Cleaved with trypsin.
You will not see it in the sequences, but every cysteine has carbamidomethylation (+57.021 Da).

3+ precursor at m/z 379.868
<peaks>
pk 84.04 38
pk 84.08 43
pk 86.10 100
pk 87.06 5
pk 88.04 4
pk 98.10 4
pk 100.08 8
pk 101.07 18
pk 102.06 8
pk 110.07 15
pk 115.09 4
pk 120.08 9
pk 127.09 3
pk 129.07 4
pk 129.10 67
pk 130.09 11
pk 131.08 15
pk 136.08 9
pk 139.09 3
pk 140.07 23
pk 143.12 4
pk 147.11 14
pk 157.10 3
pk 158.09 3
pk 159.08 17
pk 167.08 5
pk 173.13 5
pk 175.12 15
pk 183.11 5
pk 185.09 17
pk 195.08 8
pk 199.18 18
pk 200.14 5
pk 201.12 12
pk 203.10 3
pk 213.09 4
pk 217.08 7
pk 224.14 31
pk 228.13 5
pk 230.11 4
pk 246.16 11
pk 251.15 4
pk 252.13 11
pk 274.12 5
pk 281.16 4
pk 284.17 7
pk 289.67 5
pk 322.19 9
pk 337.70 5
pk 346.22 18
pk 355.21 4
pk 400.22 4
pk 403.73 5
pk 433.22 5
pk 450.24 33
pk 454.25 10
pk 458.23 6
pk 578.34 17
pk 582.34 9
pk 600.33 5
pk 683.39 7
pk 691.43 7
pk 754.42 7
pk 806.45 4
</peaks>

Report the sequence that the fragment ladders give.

The precursor at m/z 379.868 with charge 3+ has a neutral mass of 1136.582 Da.

For the y series, read from the C-terminus and start from water plus a proton (19.018):
y1 175.12: +156.10 = R
y2 322.19: +147.07 = F
y3 450.24: +128.05 = Q
y4 578.34: +128.10 = K
y5 691.43: +113.09 = L/I
y6 806.45: +115.02 = D
Final y -> MH+: 331.14 = a gap, not read here

So far the sequence reads [331.14 Da]DLKQFR, with masses in place of the unread parts. Read L as L or I.

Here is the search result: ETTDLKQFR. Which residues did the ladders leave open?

331.14 = ETT (calculated 331.138)
The whole peptide comes to 1136.583 Da, against 1136.582 measured.

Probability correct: 99%
Ion assignments: 84.04 -> imm(E-H2O); 84.08 -> imm(K-NH3); 86.10 -> imm(L/I); 88.04 -> imm(D); 101.07 -> imm(Q); 102.06 -> a1; 120.08 -> imm(F); 158.09 -> y1-NH3; 175.12 -> y1; 203.10 -> a2; 213.09 -> b2-H2O; 281.16 -> y4-NH3++; 289.67 -> y4++; 322.19 -> y2; 337.70 -> y5-NH3++; 346.22 -> y5++; 403.73 -> y6++; 433.22 -> y3-NH3; 450.24 -> y3; 454.25 -> y7++; 578.34 -> y4; 691.43 -> y5; 806.45 -> y6